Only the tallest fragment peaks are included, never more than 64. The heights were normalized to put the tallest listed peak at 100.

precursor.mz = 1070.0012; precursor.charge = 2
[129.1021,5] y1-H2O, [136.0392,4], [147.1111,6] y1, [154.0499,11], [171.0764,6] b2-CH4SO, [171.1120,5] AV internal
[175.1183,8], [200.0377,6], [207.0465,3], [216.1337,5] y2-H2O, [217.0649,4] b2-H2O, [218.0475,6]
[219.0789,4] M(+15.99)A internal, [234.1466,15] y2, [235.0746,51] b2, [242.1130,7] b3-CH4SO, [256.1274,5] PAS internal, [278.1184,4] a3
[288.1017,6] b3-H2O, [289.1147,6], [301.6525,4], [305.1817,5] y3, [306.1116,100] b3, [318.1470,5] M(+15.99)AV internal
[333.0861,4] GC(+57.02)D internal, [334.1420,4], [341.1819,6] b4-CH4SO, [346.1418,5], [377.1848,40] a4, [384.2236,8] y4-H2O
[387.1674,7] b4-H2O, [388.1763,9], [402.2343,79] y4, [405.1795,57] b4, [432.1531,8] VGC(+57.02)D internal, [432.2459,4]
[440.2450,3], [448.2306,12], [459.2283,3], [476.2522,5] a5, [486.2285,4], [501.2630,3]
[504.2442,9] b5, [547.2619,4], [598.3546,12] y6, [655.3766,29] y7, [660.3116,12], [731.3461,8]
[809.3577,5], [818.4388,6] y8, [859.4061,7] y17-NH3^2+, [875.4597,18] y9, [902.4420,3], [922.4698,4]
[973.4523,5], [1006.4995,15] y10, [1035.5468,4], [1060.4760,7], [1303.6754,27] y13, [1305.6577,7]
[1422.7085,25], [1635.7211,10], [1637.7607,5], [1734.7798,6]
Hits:
* SM(+15.99)AVVGC(+57.02)DPSIMGYGPVPASK (prob. 99%)
Mods: oxidation on M2 and carbamidomethylation on C7
Elemental formula: C91H147N23O30S3
Precursor mass error: +1.5 ppm
Matched intensity: 74%
Observed mass: 2137.988 Da
Order not shown by the fragments: S1-M2, G6-D8, P9-I11, P16-V17

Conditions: The proteins underwent trypsin digestion. Acquisition details: instrument Q Exactive HF, fragmentation HCD.